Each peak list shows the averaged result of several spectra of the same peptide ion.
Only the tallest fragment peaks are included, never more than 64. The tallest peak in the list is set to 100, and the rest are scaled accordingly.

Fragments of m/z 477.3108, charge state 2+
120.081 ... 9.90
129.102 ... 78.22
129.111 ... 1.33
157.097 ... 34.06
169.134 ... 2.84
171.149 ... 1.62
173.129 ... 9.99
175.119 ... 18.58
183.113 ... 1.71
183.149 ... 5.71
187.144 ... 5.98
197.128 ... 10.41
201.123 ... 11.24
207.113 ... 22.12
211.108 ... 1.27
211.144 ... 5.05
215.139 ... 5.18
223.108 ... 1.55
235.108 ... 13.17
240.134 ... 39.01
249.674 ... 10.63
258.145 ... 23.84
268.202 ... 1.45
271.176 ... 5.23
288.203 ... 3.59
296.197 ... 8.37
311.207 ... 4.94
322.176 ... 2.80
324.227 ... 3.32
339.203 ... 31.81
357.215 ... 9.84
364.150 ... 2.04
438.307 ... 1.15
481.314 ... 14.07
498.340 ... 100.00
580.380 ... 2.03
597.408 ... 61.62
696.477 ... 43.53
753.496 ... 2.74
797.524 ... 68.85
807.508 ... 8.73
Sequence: [+43.0058]-ITVVPILR
Confidence: 99%
Could also be: -
Modified residues: carbamylation on the N-terminus
Molecular formula: C44H80N12O11
Matched intensity: 88%
Taxon: Escherichia coli
Stretches of unproven order: P5-I6
Fragment annotation:
- y1, 175.119
- y2, 288.203
- y4, 498.340
- y4 2+, 249.674
- y5, 597.408
- y6, 696.477
- y7, 797.524
- b1, 157.097
- b2, 258.145
- b3, 357.215
- y2-NH3, 271.176
- y4-NH3, 481.314
- y5-NH3, 580.380
- b2-H2O, 240.134
- b3-H2O, 339.203
- a1, 129.102
- internal-VP-CO, 169.134
- internal-TV-CO, 173.129
- internal-TV-H2O, 183.113
- internal-PI-CO, 183.149
- internal-VP, 197.128
- internal-TV, 201.123
- internal-PI, 211.144
- internal-VVP, 296.197
- internal-PIL, 324.227
- R immonium, 129.111

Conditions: The sample comes from Escherichia coli. Dissociation method: HCD.